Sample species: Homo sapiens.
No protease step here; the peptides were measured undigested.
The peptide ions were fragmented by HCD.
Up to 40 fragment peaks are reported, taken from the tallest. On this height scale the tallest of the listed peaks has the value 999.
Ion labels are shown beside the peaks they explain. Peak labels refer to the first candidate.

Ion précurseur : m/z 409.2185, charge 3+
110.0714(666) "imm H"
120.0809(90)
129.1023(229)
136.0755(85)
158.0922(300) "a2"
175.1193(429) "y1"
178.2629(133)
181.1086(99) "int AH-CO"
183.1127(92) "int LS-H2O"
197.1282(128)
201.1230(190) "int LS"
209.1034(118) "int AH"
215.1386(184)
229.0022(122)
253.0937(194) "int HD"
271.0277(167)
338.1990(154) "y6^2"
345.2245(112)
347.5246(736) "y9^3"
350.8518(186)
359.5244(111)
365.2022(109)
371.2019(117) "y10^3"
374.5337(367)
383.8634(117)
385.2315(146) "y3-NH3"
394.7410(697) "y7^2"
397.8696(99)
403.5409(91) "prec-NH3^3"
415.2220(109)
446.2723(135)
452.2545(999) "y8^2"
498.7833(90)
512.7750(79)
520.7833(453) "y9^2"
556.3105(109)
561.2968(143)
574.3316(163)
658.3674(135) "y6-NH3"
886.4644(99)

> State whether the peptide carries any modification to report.
No.

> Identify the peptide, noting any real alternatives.
1) NAHDLSSVARR, 99%